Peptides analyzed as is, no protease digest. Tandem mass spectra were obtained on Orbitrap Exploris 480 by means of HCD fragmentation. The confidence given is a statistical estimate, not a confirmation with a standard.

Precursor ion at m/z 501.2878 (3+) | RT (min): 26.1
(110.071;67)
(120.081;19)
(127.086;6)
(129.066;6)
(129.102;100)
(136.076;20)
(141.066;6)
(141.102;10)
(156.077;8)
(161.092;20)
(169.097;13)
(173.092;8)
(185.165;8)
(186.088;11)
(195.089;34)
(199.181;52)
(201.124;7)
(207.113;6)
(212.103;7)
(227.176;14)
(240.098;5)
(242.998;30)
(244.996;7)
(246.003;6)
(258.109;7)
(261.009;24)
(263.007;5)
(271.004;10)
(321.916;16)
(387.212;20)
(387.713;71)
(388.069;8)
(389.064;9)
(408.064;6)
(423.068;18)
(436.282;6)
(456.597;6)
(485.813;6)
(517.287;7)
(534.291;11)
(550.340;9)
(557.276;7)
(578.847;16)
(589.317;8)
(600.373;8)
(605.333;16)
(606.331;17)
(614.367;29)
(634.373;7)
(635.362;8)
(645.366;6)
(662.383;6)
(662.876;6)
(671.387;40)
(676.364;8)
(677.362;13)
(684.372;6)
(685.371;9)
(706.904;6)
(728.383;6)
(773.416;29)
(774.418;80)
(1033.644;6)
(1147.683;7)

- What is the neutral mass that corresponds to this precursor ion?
  The value is 1500.842 Da, the product of (m/z − 1.00728) and 3.

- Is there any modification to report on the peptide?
  No modification to report.

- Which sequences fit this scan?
  HGPPKKILVEGANAA [confident]

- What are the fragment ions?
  {"110.071": "Imm-H", "161.092": "y2", "195.089": "b2", "258.109": "y3-NH3", "436.282": "b8^2", "485.813": "b9^2", "517.287": "b5", "550.340": "b10^2", "578.847": "b11^2", "614.367": "b12^2", "662.383": "b13-H2O^2", "662.876": "b13-NH3^2", "671.387": "b13^2", "706.904": "b14^2"}